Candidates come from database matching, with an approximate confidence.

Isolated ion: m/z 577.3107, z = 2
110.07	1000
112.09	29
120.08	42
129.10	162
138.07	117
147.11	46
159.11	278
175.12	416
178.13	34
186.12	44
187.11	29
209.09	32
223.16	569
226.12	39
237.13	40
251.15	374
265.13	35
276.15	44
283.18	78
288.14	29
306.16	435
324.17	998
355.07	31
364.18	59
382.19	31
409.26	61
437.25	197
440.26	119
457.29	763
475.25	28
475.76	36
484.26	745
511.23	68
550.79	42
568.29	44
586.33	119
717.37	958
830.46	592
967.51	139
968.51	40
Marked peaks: 175.12 = y1; 457.29 = y4; 586.33 = y5; 717.37 = y6; 830.46 = y7; 967.51 = y8; 484.26 = y8 2+; 187.11 = b2; 324.17 = b3; 437.25 = b4; 568.29 = b5; 440.26 = y4-NH3; 475.25 = y8-H2O 2+; 306.16 = b3-H2O; 159.11 = a2; 409.26 = a4; 186.12 = int(GK); 223.16 = int(HI-CO); 237.13 = int(VH); 251.15 = int(HI); 283.18 = int(PGK); 382.19 = int(HIM); 511.23 = int(HIME); 110.07 = imm(H); 112.09 = imm(R-NH3)
Suggested sequence: SVHIMEPGKR, 99%
Mass error: -0.4 ppm
Bond coverage: 6 of 9
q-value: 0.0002

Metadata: In terms of species, the sample is from Salmo salar. Sample conditions: material: blood serum. The digestion used trypsin. Spectra were recorded on Q Exactive using HCD fragmentation.